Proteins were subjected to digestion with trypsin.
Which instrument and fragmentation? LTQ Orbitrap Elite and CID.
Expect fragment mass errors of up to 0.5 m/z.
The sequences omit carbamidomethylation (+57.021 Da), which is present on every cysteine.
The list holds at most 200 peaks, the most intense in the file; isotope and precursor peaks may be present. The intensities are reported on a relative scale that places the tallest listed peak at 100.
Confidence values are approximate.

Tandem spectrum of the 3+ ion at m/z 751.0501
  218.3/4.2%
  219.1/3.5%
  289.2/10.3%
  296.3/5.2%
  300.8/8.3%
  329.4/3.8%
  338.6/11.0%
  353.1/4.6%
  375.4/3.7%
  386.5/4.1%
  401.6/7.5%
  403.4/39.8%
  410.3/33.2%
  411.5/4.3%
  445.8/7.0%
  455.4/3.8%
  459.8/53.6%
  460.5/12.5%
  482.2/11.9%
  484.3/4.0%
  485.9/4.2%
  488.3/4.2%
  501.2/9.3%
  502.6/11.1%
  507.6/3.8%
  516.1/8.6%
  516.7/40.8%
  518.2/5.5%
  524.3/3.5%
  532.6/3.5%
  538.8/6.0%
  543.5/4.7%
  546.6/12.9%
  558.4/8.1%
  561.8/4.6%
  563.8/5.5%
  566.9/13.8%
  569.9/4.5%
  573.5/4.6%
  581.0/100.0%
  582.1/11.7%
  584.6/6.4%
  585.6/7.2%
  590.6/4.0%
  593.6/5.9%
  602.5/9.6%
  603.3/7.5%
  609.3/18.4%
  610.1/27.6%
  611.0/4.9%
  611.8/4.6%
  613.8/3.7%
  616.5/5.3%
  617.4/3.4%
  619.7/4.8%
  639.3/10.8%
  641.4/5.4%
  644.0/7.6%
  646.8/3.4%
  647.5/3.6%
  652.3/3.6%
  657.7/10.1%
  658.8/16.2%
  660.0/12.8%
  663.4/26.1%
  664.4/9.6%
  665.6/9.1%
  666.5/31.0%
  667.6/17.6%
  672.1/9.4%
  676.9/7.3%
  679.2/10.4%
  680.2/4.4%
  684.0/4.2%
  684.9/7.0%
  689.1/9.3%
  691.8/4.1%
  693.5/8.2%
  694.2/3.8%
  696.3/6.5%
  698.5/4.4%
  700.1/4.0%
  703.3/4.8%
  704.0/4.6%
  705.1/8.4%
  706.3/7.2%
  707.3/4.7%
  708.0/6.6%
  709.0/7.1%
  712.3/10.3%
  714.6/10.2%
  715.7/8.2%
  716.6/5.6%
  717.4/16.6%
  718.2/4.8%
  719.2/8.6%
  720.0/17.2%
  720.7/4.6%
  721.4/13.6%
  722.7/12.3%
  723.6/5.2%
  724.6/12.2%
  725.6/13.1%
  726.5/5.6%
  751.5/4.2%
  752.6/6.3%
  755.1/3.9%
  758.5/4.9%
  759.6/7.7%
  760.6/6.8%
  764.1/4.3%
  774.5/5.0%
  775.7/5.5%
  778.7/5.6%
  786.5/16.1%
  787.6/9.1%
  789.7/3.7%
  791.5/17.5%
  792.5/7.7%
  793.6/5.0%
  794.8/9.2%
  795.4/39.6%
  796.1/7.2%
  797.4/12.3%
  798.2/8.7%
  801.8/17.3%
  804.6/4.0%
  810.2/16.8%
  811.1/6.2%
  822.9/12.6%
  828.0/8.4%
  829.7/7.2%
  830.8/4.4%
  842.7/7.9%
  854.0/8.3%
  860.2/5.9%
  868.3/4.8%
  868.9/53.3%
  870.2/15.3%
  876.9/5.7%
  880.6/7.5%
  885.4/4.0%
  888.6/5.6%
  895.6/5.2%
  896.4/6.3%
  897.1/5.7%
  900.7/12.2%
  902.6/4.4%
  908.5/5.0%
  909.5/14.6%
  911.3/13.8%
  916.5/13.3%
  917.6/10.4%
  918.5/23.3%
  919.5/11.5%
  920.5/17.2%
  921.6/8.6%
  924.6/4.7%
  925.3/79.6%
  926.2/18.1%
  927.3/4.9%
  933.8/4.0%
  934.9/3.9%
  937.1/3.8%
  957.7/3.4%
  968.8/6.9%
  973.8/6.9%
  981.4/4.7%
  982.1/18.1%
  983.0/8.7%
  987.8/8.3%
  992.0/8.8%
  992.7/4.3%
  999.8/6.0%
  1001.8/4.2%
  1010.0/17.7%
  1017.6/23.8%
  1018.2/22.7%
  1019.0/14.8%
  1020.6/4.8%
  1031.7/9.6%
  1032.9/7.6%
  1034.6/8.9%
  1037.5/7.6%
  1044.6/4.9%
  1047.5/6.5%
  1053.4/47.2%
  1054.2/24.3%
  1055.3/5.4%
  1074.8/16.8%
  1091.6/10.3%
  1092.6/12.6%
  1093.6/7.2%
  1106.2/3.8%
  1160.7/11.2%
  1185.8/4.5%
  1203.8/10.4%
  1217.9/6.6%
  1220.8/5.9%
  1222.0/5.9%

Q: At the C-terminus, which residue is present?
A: It is arginine (R).

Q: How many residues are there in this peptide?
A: Number of residues: 18.

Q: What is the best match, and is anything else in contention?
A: SNSIQQMEQLNRRYQSIR, almost certain

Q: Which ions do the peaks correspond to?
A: 289.2 [b3]; 459.8 [b8^2+]; 666.5 [y5]; 797.4 [y12^2+]; 918.5 [b8]; 919.5 [b8 iso1]; 925.3 [y14^2+]; 982.1 [y15^2+]; 1092.6 [y8]; 1093.6 [y8 iso1]

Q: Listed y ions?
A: y5, y8, y12, y14 and y15.